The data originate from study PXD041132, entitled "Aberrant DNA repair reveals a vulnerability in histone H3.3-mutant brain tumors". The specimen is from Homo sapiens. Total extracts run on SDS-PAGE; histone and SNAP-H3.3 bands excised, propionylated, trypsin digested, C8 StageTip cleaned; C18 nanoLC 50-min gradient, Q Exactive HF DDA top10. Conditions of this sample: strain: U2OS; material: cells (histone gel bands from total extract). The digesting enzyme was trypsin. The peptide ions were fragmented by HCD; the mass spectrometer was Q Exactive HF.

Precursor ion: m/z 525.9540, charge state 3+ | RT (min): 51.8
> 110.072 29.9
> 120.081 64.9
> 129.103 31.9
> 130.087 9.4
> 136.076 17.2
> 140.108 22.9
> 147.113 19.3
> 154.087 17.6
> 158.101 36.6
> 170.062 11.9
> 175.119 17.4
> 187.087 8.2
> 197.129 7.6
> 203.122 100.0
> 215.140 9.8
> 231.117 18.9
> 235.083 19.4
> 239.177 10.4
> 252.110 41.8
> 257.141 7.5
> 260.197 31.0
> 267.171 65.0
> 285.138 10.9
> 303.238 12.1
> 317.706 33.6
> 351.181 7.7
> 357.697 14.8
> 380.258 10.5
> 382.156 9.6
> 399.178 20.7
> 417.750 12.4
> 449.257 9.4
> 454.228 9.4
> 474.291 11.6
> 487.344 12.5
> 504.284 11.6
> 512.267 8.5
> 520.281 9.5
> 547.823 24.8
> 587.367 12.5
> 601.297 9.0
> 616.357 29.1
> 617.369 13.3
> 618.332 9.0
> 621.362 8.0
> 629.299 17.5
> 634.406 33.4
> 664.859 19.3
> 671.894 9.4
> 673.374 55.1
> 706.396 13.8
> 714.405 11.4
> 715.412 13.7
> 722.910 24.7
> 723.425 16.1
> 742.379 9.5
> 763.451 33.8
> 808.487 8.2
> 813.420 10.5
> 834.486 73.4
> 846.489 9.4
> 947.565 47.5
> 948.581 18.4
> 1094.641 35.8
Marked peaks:
147.113,y1
487.344,y3
634.406,y4
317.706,y4 2+
763.451,y5
834.486,y6
417.750,y6 2+
947.565,y7
474.291,y7 2+
1094.641,y8
547.823,y8 2+
616.357,y9 2+
673.374,y10 2+
722.910,y11 2+
231.117,b2
742.379,b6
813.420,b7
129.103,y1-H2O
130.087,y1-NH3
617.369,y4-NH3
664.859,y10-NH3 2+
714.405,y11-NH3 2+
203.122,a2
520.281,p-NH3 3+
252.110,int(NH)
257.141,int(HF-CO)
285.138,int(HF)
351.181,int(VNH)
399.178,int(NHF)
512.267,int(NHFI)
110.072,imm(H)
120.081,imm(F)
Sequence: MVNHFIAEFK[+56.0262]RK [0.90]
Mods: propionylation on K10
Elemental formula: C73H114N20O17S
Monoisotopic mass: 1574.8392 Da
Mass error: +0.6 ppm
Share of listed intensity explained: 64%
Protein match: Heat shock cognate 71 kDa protein (HSPA8, P11142)
Position in protein: 237-248
Measured neutral mass: 1574.840 Da
Residues the ladder does not order: K10-R11